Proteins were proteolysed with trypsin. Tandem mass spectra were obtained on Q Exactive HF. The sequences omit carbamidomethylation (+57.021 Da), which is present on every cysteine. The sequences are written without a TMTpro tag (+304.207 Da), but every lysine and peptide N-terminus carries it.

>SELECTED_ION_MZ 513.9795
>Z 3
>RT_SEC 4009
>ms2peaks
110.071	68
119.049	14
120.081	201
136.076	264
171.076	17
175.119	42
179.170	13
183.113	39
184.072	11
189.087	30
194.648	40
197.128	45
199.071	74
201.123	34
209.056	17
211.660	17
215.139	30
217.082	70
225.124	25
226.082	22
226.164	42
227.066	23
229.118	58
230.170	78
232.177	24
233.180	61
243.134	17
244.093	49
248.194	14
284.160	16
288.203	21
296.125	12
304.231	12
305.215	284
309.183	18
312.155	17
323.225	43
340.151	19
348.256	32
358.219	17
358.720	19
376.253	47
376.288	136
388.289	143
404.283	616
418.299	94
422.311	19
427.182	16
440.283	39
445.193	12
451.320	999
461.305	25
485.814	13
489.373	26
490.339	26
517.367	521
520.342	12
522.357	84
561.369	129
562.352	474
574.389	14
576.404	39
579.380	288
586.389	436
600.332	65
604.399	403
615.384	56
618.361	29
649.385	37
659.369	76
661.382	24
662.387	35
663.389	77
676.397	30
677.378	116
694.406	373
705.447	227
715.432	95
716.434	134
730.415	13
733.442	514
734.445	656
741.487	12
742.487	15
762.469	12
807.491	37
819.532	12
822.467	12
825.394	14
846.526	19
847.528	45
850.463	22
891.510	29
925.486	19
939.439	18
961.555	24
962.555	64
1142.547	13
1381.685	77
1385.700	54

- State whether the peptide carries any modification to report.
  None to report.

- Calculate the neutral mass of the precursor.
  1538.917 Da = 3 × (m/z − 1.00728).

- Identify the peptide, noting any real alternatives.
  VLSELDQK
P(correct): 0.99
Other possibilities: none found

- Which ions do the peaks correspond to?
  y1: 451.320
y1^2: 226.164
y2: 579.380
y3: 694.406
y4: 807.491
b1: 404.283
b2: 517.367
b3: 604.399
b4: 733.442
b5: 846.526
b6: 961.555
y2-18: 561.369
y2-17: 562.352
y3-18: 676.397
y3-17: 677.378
b3-18: 586.389
b4-18: 715.432
a1: 376.288
a2: 489.373
a3: 576.404
a4: 705.447
internal LS-18: 183.113
internal SE-28: 189.087
internal SE-18: 199.071
internal LS: 201.123
internal EL-28: 215.139
internal SE: 217.082
internal EL-18: 225.124
internal LD: 229.118
internal EL: 243.134
internal DQ: 244.093
internal SELD: 445.193
cleaved tag: 305.215

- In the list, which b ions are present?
  b1, b2, b3, b4, b5 and b6.

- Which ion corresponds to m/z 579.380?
  Identity of m/z 579.380: y2 - the last 2 residues (QK), charge 1+.

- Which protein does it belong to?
  Tyrosine-protein phosphatase non-receptor type 23 (Ptpn23, O88902), residues 470 to 477.